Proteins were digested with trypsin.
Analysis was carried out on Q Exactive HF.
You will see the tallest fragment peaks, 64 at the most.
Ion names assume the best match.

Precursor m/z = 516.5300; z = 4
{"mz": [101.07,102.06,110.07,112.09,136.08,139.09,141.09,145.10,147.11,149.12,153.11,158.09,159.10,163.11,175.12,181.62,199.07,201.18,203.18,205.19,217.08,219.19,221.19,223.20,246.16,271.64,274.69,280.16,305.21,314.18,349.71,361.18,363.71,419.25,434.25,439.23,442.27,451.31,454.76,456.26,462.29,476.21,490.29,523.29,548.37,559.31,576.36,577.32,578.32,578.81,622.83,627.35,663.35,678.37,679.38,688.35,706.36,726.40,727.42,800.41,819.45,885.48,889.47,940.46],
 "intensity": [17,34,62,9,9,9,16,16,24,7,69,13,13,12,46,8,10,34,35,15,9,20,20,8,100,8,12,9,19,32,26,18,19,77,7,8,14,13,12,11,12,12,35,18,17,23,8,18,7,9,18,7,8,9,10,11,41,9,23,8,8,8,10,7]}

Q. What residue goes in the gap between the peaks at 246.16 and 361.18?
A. The distance between the peaks is 115.02, which fits the residue mass of aspartate (D), 115.03.

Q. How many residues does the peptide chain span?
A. 13 residues.

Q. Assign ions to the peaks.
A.
m/z 175.12: y1
m/z 246.16: y2
m/z 361.18: y3
m/z 476.21: y4
m/z 454.76: y5++
m/z 523.29: y6++
m/z 622.83: y8++
m/z 679.38: y9++
m/z 419.25: b1
m/z 490.29: b2
m/z 577.32: b3
m/z 706.36: b4
m/z 819.45: b5
m/z 578.32: b8++
m/z 158.09: y1-NH3
m/z 578.81: y7-NH3++
m/z 559.31: b3-H2O
m/z 688.35: b4-H2O
m/z 462.29: a2
m/z 678.37: a4
m/z 199.07: int SE-H2O
m/z 217.08: int SE
m/z 101.07: Q immonium
m/z 102.06: E immonium
m/z 110.07: H immonium
m/z 112.09: R-NH3 immonium
m/z 305.21: whole tag

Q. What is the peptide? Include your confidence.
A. (+304.21)-NASELAQHK(+304.21)DDAR (99%)

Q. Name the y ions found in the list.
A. y1, y2, y3, y4, y5, y6, y8 and y9.

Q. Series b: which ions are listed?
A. b1, b2, b3, b4, b5 and b8.

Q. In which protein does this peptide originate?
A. Supervillin (SVIL, A0A452EVW2), residues 1636 to 1648.

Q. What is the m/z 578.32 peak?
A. The ion b8++ gives the peak at m/z 578.32; it corresponds to the first 8 residues (NASELAQH), charge 2+.